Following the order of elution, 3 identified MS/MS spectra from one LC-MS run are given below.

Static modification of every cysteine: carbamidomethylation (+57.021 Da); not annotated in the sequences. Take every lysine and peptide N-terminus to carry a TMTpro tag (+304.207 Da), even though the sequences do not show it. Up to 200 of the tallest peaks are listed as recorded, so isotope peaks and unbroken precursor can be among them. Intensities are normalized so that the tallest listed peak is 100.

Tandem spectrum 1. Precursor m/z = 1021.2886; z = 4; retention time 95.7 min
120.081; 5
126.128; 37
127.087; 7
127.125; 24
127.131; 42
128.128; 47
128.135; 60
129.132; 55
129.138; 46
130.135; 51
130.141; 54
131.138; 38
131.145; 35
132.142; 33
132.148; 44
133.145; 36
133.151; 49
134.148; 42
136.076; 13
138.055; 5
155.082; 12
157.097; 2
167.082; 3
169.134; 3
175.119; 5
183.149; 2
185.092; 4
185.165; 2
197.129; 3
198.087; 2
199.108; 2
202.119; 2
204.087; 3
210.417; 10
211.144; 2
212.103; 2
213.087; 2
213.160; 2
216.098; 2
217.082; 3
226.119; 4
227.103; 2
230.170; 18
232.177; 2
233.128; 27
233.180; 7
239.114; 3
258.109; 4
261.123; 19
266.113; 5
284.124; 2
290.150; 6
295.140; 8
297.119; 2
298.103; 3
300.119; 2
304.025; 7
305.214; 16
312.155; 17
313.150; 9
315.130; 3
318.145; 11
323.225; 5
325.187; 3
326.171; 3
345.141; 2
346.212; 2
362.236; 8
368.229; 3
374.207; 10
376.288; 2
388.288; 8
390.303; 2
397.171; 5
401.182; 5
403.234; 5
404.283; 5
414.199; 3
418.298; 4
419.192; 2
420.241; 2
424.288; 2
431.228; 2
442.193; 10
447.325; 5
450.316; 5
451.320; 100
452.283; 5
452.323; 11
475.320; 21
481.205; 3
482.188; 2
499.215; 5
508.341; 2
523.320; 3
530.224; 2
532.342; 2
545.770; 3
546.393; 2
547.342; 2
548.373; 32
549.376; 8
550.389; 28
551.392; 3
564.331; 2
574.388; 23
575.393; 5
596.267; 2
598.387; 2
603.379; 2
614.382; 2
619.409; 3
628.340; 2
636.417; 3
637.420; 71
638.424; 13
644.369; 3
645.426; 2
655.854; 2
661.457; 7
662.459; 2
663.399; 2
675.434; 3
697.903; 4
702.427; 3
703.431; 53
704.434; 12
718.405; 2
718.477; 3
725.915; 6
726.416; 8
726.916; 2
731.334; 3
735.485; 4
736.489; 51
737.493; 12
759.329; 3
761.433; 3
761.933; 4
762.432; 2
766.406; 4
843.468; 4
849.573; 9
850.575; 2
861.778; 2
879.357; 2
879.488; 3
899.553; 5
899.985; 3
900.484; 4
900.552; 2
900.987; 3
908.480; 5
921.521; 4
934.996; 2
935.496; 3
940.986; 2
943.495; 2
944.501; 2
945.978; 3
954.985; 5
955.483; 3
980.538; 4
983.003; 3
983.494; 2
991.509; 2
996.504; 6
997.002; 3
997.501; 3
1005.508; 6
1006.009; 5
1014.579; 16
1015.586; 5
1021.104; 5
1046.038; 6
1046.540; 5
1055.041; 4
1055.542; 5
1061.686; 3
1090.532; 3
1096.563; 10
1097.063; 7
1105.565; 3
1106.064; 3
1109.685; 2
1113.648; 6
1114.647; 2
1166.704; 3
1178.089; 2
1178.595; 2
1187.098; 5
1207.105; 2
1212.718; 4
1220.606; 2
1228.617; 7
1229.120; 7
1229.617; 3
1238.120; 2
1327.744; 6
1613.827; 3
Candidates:
1) GLVEPVDVVDNGDGTHTVTYTPSQEGPYIVSVK via the M+1 peak, near certain
Bonds covered: 23 of 32
Peak annotations: tag reporter = 126.128, int(GP-28) = 127.087, tag reporter = 127.125, tag reporter = 127.131, tag reporter = 128.128, tag reporter = 128.135, tag reporter = 129.132, tag reporter = 129.138, tag reporter = 130.135, tag reporter = 130.141, tag reporter = 131.138, tag reporter = 131.145, tag reporter = 132.142, tag reporter = 132.148, tag reporter = 133.145, tag reporter = 133.151, tag reporter = 134.148, imm(Y) = 136.076, int(GP) = 155.082, int(PS-28) = 157.097, int(PS-18) = 167.082, int(PV-28) = 169.134, int(PS) = 185.092, int(LV-28) = 185.165, int(PV) = 197.129, int(SQ-18) = 198.087, int(TP) = 199.108, int(LV) = 213.160, int(SQ) = 216.098, int(EP) = 227.103, int(PY-28) = 233.128, int(TH) = 239.114, int(QE) = 258.109, int(PY) = 261.123, int(EGP-18) = 266.113, int(EGP) = 284.124, int(PSQ-18) = 295.140, int(QEG-18) = 297.119, intact tag = 305.214, int(PVD) = 312.155, int(PSQ) = 313.150, int(QEG) = 315.130, int(GPY) = 318.145, int(VEP) = 326.171, int(SQE) = 345.141, b1 = 362.236, int(PYI) = 374.207, int(TPSQ) = 414.199, int(GPYI) = 431.228, int(PSQE) = 442.193, a2 = 447.325, y1 = 451.320, y1 iso1 = 452.323, b2 = 475.320, int(PSQEG) = 499.215, a3 = 546.393, y2 = 550.389, y2 iso1 = 551.392, b3 = 574.388, b3 iso1 = 575.393, int(PSQEGP) = 596.267, y3-18 = 619.409, y3 = 637.420, y3 iso1 = 638.424, a4 = 675.434, b4 = 703.431, b4 iso1 = 704.434, y4-18 = 718.477, y4 = 736.489, y4 iso1 = 737.493, y5 = 849.573, y5 iso1 = 850.575, y21^3 = 861.778, b6 = 899.553, b6 iso1 = 900.552, b16-18^2 = 945.978, b16^2 = 954.985, b16^2 iso1 = 955.483, b17-18^2 = 996.504, b17-18^2 iso1 = 997.002, b17-18^2 iso2 = 997.501, b17^2 = 1005.508, b17^2 iso1 = 1006.009, b7 = 1014.579, b7 iso1 = 1015.586, b18-18^2 = 1046.038, b18-18^2 iso1 = 1046.540, b18^2 = 1055.041, b18^2 iso1 = 1055.542, b19-18^2 = 1096.563, b19-18^2 iso1 = 1097.063, b19^2 = 1105.565, b19^2 iso1 = 1106.064, y7 = 1109.685, b8 = 1113.648, b8 iso1 = 1114.647, y8 = 1166.704, b20-18^2 = 1178.089, b20-18^2 iso1 = 1178.595, b20^2 = 1187.098, b9 = 1212.718, b21-18^2 = 1228.617, b21-18^2 iso1 = 1229.120, b21-18^2 iso2 = 1229.617, b10 = 1327.744, b13 = 1613.827

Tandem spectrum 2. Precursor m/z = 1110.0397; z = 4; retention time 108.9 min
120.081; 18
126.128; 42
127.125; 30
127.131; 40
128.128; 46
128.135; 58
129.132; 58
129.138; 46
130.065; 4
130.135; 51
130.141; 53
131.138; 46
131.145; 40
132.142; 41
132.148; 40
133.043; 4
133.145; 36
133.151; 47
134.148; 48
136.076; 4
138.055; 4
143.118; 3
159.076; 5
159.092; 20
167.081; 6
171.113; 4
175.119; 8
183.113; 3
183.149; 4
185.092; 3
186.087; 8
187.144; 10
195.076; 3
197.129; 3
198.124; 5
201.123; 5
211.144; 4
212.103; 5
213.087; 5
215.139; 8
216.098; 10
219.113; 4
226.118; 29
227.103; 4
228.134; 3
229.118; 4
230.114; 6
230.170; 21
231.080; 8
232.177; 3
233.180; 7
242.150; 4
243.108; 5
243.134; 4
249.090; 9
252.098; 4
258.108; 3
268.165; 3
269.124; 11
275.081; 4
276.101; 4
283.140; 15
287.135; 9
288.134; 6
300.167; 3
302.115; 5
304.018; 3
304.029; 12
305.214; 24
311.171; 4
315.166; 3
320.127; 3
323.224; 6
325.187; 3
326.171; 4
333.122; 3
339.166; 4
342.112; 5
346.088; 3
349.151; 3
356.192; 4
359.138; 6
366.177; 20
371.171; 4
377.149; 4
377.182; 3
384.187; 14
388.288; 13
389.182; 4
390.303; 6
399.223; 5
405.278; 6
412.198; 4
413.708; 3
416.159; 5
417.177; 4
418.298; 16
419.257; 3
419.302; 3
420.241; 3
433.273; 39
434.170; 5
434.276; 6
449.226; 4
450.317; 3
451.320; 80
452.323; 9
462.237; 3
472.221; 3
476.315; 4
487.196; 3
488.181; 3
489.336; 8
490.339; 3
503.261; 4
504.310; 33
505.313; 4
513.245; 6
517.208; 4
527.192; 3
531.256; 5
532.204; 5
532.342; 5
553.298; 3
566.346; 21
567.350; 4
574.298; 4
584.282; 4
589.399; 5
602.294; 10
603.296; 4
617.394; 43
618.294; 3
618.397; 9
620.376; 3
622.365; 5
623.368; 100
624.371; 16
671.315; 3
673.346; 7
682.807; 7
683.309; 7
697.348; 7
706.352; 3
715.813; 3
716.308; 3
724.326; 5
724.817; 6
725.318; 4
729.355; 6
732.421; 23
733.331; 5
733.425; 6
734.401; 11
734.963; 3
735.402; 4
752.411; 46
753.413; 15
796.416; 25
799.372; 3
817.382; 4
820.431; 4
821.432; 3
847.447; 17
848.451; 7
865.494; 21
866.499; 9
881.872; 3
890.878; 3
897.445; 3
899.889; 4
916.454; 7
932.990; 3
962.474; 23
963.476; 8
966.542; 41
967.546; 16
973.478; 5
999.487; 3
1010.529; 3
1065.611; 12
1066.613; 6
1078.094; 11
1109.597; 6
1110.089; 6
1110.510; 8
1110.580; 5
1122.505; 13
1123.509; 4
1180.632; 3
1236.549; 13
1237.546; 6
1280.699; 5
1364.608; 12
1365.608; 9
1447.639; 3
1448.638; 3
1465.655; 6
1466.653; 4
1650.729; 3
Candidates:
1) QAIDDDCNQTGQM(ox)TAGLLDWPQGTFASQVTLEGDK via the M+2 peak, very likely
Bonds covered: 19 of 34
Peak annotations: imm(F) = 120.081, tag reporter = 126.128, tag reporter = 127.125, tag reporter = 127.131, tag reporter = 128.128, tag reporter = 128.135, tag reporter = 129.132, tag reporter = 129.138, tag reporter = 130.135, tag reporter = 130.141, tag reporter = 131.138, tag reporter = 131.145, tag reporter = 132.142, tag reporter = 132.148, imm(C(cam)) = 133.043, tag reporter = 133.145, tag reporter = 133.151, tag reporter = 134.148, int(GL-28) = 143.118, int(TG) = 159.076, imm(W) = 159.092, int(GL) = 171.113, int(VT-18) = 183.113, int(GQ) = 186.087, int(TL-28) = 187.144, int(TL-18) = 197.129, int(PQ-28) = 198.124, int(VT) = 201.123, int(QT-18) = 212.103, int(TL) = 215.139, int(SQ) = 216.098, int(FA) = 219.113, int(PQ) = 226.118, int(QV) = 228.134, int(ID) = 229.118, int(QT) = 230.114, int(M(ox)T-18) = 231.080, int(AGL) = 242.150, int(NQ) = 243.108, int(LE) = 243.134, int(M(ox)T) = 249.090, int(QTG-18) = 269.124, int(CN) = 275.081, int(QM(ox)) = 276.101, int(PQG) = 283.140, int(QTG) = 287.135, int(DW) = 302.115, intact tag = 305.214, int(SQV) = 315.166, int(M(ox)TA) = 320.127, int(GQM(ox)) = 333.122, int(DDD) = 346.088, int(QM(ox)T-18) = 359.138, int(QM(ox)T) = 377.149, int(GTFA) = 377.182, int(PQGT) = 384.187, int(GLLD) = 399.223, a1 = 405.278, int(WPQ) = 412.198, b1 = 433.273, int(TGQM(ox)) = 434.170, b1 iso1 = 434.276, y1 = 451.320, y1 iso1 = 452.323, a2 = 476.315, b2 = 504.310, b2 iso1 = 505.313, int(PQGTF) = 531.256, y2 = 566.346, y2 iso1 = 567.350, a3 = 589.399, int(PQGTFA) = 602.294, int(PQGTFA) iso1 = 603.296, b3 = 617.394, b3 iso1 = 618.397, y3 = 623.368, y3 iso1 = 624.371, b4 = 732.421, b4 iso1 = 733.425, y4-18 = 734.401, y4-18 iso1 = 735.402, y4 = 752.411, y4 iso1 = 753.413, y13-17^2 = 820.431, b5 = 847.447, b5 iso1 = 848.451, y5 = 865.494, y5 iso1 = 866.499, y15-17^2 = 932.990, b6 = 962.474, b6 iso1 = 963.476, y6 = 966.542, y6 iso1 = 967.546, y7 = 1065.611, y7 iso1 = 1066.613, b7 = 1122.505, b7 iso1 = 1123.509, b8 = 1236.549, b8 iso1 = 1237.546, y9 = 1280.699, b9 = 1364.608, b9 iso1 = 1365.608, b10-18 = 1447.639, b10-17 = 1448.638, b10 = 1465.655, b10 iso1 = 1466.653, b12 = 1650.729

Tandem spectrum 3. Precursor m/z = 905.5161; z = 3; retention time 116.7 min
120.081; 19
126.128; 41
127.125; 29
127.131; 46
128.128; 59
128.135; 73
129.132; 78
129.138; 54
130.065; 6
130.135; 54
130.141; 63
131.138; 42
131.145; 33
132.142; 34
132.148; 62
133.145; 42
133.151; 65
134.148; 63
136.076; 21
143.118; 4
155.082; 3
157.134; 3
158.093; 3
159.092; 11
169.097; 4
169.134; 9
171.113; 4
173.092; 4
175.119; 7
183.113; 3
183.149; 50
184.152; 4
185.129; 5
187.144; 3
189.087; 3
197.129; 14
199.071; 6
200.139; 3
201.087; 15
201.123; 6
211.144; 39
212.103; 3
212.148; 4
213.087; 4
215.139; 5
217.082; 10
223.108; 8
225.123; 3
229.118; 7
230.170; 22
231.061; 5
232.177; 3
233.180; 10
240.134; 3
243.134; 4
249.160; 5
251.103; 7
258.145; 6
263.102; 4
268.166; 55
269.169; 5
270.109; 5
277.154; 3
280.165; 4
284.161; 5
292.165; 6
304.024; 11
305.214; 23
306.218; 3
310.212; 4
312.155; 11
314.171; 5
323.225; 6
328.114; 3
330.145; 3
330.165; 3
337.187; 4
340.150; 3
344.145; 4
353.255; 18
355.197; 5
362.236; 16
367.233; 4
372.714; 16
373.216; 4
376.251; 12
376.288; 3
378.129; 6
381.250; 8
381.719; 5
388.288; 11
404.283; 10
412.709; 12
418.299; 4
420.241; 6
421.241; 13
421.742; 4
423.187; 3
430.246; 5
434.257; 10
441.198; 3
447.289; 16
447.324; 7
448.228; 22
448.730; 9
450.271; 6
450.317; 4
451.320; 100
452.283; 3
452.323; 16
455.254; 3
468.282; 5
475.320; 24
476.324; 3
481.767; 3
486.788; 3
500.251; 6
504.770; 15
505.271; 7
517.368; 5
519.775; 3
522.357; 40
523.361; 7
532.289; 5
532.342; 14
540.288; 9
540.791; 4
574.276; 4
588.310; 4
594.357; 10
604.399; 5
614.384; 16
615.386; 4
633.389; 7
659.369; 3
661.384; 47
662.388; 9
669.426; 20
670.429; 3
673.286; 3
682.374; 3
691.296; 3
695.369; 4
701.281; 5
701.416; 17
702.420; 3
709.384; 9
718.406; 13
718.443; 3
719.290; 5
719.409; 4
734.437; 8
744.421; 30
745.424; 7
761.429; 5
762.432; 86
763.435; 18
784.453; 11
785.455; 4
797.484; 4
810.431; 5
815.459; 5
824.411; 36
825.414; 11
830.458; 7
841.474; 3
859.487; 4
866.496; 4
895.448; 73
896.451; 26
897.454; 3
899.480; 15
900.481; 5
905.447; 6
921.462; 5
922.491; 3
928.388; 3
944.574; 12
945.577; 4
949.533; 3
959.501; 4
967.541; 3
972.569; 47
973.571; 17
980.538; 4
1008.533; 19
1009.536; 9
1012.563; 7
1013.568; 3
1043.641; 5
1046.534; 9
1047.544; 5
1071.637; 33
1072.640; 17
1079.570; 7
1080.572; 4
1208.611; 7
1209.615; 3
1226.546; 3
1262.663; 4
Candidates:
1) GIGETPIVPLGISYLDDFAK via the M+1 peak, near certain
Bonds covered: 15 of 19
Peak annotations: imm(F) = 120.081, tag reporter = 126.128, tag reporter = 127.125, tag reporter = 127.131, tag reporter = 128.128, tag reporter = 128.135, tag reporter = 129.132, tag reporter = 129.138, tag reporter = 130.135, tag reporter = 130.141, tag reporter = 131.138, tag reporter = 131.145, tag reporter = 132.142, tag reporter = 132.148, tag reporter = 133.145, tag reporter = 133.151, tag reporter = 134.148, imm(Y) = 136.076, int(GIS-18) = 240.134, int(GIS) = 258.145, int(PLG) = 268.166, int(PLG) iso1 = 269.169, intact tag = 305.214, intact tag iso1 = 306.218, int(PIV) = 310.212, int(LDD) = 344.145, b1 = 362.236, int(VPLG) = 367.233, int(DDF) = 378.129, int(PLGI) = 381.250, a2 = 447.324, y1 = 451.320, y1 iso1 = 452.323, int(PLGIS) = 468.282, b2 = 475.320, b2 iso1 = 476.324, y2 = 522.357, y2 iso1 = 523.361, b3 = 532.342, a4 = 633.389, b4 = 661.384, b4 iso1 = 662.388, y3 = 669.426, y3 iso1 = 670.429, a5 = 734.437, b5-18 = 744.421, b5-18 iso1 = 745.424, b5 = 762.432, b5 iso1 = 763.435, y4 = 784.453, y4 iso1 = 785.455, b6-18 = 841.474, b6 = 859.487, y5 = 899.480, y5 iso1 = 900.481, a7 = 944.574, a7 iso1 = 945.577, b7 = 972.569, b7 iso1 = 973.571, y6 = 1012.563, y6 iso1 = 1013.568, a8 = 1043.641, b8 = 1071.637, b8 iso1 = 1072.640, y8 = 1262.663

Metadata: Biological source: Rattus norvegicus. Sample conditions: strain: Wistar (RjHan:WI), male; material: liver; fraction: 2. Proteolytic enzyme: trypsin. The spectra come from Q Exactive HF, and fragmentation was by HCD.